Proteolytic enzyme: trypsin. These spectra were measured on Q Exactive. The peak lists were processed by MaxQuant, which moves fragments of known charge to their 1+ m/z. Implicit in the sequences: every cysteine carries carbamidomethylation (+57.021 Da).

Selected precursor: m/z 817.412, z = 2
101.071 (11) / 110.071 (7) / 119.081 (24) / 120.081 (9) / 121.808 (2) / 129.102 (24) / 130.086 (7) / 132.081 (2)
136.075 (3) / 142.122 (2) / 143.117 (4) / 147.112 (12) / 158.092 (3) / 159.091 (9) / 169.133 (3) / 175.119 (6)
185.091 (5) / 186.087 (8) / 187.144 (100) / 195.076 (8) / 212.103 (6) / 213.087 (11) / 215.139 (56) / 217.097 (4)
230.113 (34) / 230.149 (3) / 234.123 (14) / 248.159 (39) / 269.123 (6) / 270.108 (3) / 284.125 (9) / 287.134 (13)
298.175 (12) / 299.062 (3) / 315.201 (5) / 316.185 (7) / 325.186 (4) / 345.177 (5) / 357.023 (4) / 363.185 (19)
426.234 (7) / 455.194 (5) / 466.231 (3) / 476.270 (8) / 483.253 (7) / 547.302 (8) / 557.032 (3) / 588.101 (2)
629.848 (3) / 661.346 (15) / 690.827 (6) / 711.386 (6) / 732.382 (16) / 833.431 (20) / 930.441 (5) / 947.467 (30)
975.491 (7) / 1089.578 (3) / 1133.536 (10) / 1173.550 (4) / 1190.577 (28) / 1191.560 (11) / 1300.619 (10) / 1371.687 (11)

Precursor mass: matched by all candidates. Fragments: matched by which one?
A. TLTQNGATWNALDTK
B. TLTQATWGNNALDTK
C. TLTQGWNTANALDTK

TLTQGWNTANALDTK, candidate C. b and y ions that find a matching peak: 9 for A, 9 for B and 12 for C.

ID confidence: 0.99
Identified fragments: 187.144 is a2, 215.139 is b2, 248.159 is y2, 230.113 is internal-TQ, 947.467 is y9, 1190.577 is y11, 129.102 is y1-H2O, 833.431 is y8, 363.185 is y3, 732.382 is y7, 661.346 is y6, 287.134 is internal-TQG, 298.175 is b3-H2O, 147.112 is y1, 101.071 is Q immonium, 1133.536 is y10, 1300.619 is y12-H2O, 159.091 is W immonium, 476.270 is y4, 547.302 is y5, 186.087 is internal-QG, 130.086 is y1-NH3, 316.185 is b3, 483.253 is b5-H2O, 426.234 is b4-H2O, 269.123 is internal-TQG-H2O, 212.103 is internal-TQ-H2O, 930.441 is y9-NH3, 345.177 is y3-H2O, 1173.550 is y11-NH3, 230.149 is y2-H2O, 158.092 is internal-QG-CO